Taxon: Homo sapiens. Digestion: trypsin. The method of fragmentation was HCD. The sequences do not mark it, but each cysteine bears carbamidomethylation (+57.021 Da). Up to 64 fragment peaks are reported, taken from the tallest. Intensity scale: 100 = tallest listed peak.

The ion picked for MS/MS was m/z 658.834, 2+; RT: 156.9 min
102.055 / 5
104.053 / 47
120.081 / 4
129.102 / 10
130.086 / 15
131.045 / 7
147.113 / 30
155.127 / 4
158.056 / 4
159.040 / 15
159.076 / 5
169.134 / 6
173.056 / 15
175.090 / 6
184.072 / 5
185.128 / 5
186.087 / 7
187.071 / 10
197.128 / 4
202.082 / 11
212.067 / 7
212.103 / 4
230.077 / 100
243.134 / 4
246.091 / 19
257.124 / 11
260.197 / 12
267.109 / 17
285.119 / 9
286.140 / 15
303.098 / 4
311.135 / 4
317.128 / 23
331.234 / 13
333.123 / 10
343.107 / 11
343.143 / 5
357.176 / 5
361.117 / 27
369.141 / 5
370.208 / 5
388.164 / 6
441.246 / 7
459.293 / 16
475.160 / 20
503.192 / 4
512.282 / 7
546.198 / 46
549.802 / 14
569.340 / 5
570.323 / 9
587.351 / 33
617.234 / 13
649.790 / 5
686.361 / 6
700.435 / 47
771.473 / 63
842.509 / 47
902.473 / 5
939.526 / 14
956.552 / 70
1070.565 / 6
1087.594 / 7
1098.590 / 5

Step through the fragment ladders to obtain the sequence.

The precursor at m/z 658.834, charge 2+, has a neutral mass of 1315.653 Da.

Series: y; read from: C-terminus; start: water plus a proton (19.018):
y1 147.113: +128.095 = K
y2 260.197: +113.084 = L/I
y3 331.234: +71.037 = A
y4 459.293: +128.059 = Q
y5 587.351: +128.058 = Q
y6 700.435: +113.084 = L/I
y7 771.473: +71.038 = A
y8 842.509: +71.036 = A
y9 956.552: +114.043 = N
y10 1087.594: +131.042 = M
From the end of the y ladder to the whole peptide (MH+): 229.07 = a gap that fits D + N (order open)

From the N-terminus, the b series, with one proton (1.007) as its origin:
b1 159.040: +158.033 = D with the terminal +43.01
b2 230.077: +71.037 = A
b3 361.117: +131.040 = M
b4 475.160: +114.043 = N
b5 546.198: +71.038 = A
b6 617.234: +71.036 = A

[Carbamyl]-DAMNAAIQQAIK, calculated mass 1315.655 Da, is the peptide that was matched. Caveat: nothing in these steps tells L from I.

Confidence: secure
Peak identities: 230.077 (b2); 956.552 (y9); 771.473 (y7); 104.053 (immonium M); 700.435 (y6); 842.509 (y8); 546.198 (b5); 587.351 (y5); 147.113 (y1); 361.117 (b3); 317.128 (int AMN); 475.160 (b4); 246.091 (int MN); 459.293 (y4); 159.040 (b1); 130.086 (y1-NH3); 939.526 (y9-NH3); 331.234 (y3); 617.234 (b6); 260.197 (y2); 343.107 (b3-H2O); 257.124 (int QQ); 202.082 (a2); 129.102 (y1-H2O); 333.123 (a3); 570.323 (y5-NH3); 1087.594 (y10); 441.246 (int AIQQ); 186.087 (int NA); 131.045 (a1); 212.067 (b2-H2O); 1070.565 (y10-NH3); 388.164 (int AMNA); 185.128 (int AI); 370.208 (int IQQ)